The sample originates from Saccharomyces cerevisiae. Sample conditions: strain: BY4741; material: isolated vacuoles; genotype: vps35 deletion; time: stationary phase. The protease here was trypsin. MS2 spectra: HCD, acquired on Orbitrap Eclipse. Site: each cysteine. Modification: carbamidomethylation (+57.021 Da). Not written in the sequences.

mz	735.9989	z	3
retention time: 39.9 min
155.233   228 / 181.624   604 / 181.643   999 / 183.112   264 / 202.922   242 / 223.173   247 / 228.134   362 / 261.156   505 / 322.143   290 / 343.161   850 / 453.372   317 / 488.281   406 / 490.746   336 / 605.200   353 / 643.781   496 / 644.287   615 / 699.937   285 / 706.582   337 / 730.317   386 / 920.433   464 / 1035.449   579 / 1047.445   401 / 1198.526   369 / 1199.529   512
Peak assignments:
ion	m/z
y_3	261.156
y_5	488.281
y_8	920.433
y_9	1035.449
y_10	1198.526
b_2	228.134
b_3	343.161
b_11++	643.781
p-NH3+++	730.317
b_11++ iso1	644.287
y_10 iso1	1199.529
Sequence: LNDLKDDGHYDWMDLNGGK (fairly confident)
PTMs: none
Molecular formula: C95H140N26O33S
Monoisotopic mass: 2204.9797 Da
Protein: Casein kinase I homolog 3 (YCK3, P39962)
Location: 321-339
Taxon: Saccharomyces cerevisiae
Neutral mass: 2204.975 Da
Stretches of unproven order: L1-N2, L4-H9, W12-D14, L15-N16, G17-K19